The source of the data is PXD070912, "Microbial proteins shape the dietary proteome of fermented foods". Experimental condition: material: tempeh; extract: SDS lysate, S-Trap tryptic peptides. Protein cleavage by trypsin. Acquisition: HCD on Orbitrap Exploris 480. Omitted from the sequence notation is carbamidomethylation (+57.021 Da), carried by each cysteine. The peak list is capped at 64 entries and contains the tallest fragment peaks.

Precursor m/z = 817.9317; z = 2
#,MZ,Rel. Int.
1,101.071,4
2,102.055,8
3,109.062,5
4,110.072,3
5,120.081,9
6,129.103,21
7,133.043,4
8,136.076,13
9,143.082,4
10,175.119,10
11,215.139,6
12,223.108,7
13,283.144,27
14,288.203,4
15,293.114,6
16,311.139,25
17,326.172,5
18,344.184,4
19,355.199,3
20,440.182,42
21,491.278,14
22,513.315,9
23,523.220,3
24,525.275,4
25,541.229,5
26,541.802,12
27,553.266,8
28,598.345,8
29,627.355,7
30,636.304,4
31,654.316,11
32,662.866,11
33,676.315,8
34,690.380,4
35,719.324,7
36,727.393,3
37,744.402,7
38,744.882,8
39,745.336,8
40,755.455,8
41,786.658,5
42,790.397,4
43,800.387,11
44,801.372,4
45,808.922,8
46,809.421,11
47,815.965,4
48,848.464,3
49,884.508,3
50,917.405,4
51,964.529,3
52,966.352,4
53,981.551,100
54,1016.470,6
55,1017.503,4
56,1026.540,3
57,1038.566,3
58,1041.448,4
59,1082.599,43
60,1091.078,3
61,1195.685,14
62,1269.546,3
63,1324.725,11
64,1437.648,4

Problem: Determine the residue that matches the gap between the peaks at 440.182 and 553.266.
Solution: Gap: 113.084 | Match: leucine or isoleucine (L/I) | Residue mass: 113.084

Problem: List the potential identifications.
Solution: FYEITPEKNPQLR [very high]

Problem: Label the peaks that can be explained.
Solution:
175.12: y1
288.20: y2
513.32: y4
627.36: y5
755.46: y6
981.55: y8
491.28: y8²⁺
1082.60: y9
541.80: y9²⁺
1195.69: y10
598.35: y10²⁺
1324.73: y11
662.87: y11²⁺
744.40: y12²⁺
311.14: b2
440.18: b3
553.27: b4
654.32: b5
964.53: y8-NH3
636.30: b5-H2O
283.14: a2
525.28: a4
808.92: p-H2O²⁺
809.42: p-NH3²⁺
215.14: internal IT
293.11: internal YE
326.17: internal EIT-H2O
344.18: internal EIT
355.20: internal PEK
101.07: immonium Q
102.06: immonium E
120.08: immonium F
136.08: immonium Y

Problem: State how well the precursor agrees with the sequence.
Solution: m/z calculated: 817.9305. Resulting error: +1.5 ppm.